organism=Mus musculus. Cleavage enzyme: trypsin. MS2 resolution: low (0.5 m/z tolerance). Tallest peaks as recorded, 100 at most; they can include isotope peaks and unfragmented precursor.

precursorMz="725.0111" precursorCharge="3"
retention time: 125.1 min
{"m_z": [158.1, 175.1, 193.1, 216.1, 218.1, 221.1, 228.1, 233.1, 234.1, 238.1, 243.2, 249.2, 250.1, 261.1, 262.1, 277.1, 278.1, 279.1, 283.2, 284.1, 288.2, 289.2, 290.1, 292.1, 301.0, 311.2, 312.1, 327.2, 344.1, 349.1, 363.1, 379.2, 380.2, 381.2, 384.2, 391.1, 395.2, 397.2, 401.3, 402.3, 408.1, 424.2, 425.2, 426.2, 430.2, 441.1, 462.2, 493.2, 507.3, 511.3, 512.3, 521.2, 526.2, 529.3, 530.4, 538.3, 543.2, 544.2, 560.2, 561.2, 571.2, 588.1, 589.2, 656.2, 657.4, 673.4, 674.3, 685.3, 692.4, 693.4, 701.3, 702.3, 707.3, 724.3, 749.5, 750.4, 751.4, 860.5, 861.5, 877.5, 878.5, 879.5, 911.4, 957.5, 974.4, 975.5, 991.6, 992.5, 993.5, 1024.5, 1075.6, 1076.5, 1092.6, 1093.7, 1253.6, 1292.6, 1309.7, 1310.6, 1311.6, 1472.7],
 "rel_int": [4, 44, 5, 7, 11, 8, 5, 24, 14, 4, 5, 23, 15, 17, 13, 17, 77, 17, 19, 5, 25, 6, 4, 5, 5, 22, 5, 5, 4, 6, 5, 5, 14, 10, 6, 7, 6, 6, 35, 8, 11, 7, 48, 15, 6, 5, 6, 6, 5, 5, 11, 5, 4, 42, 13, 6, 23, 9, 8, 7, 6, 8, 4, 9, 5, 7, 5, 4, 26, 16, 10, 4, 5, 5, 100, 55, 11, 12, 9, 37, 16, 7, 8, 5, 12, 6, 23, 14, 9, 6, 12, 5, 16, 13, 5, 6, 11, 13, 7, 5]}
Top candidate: YNFYLYGC(cam)TNQGYQLLR
P(correct): 99%
Elemental formula: C100H141N25O28S | Backbone bonds with an ion: 14 of 16 | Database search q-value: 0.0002 | Measured neutral mass: 2172.011 Da | Order taken from the database: Y1-N2, G7-C8
Fragment assignments: y1 at 175.1, y2 at 288.2, y3 at 401.3, y4 at 529.3, y5 at 692.4, y6 at 749.5, y7 at 877.5, y8 at 991.6, y9 at 1092.6, y11 at 1309.7, y12 at 1472.7, b2 at 278.1, b3 at 425.2, b4 at 588.1, b5 at 701.3, y1-NH3 at 158.1, y4-NH3 at 512.3, y7-NH3 at 860.5, y9-NH3 at 1075.6, y11-NH3 at 1292.6, b2-NH3 at 261.1, b3-NH3 at 408.1, b4-NH3 at 571.2, a3 at 397.2, a5 at 673.4, y3 iso1 at 402.3, b3 iso1 at 426.2, y4 iso1 at 530.4, b4 iso1 at 589.2, b5 iso1 at 702.3, y6 iso1 at 750.4, y7 iso1 at 878.5, y8 iso1 at 992.5, y9-NH3 iso1 at 1076.5, y9 iso1 at 1093.7